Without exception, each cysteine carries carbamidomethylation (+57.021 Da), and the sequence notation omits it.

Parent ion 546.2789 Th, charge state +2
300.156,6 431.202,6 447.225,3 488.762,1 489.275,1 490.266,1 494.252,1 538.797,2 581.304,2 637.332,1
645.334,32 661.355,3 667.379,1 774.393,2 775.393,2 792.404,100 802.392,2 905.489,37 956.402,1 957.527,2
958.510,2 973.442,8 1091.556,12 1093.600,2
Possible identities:
1. DAIFK(hib)QFH - good
Modifications: hydroxyisobutyrylation on K5; Molecular formula: C52H74N12O14; Calculated monoisotopic mass: 1090.5447 Da; Error: -1.4 ppm; Share of listed intensity explained: 87%; Backbone bonds with an ion: 5 of 7; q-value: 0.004; From protein: Pterin-4-alpha-carbinolamine dehydratase (Pcbd1, P61458); Protein positions: 32-39; Organism: Mus musculus; Termini: one end was not made by the enzyme
Peak annotations: y5 792.404 | y6 905.489 | y4 645.334 | prec 1091.556 | y3 431.202 | b3 300.156 | b5 661.355 | b4 447.225 | internal FK(hib)Q 490.266 | y7++ 488.762 | internal FK(hib)QF 637.332

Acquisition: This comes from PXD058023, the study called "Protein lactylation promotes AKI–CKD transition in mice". The origin of the sample is Mus musculus. Sample conditions: material: kidney. Proteolysis: trypsin. Recorded on timsTOF Pro. These are deconvoluted peaks, so an ion of higher charge, the precursor included, can appear at its 1+ m/z.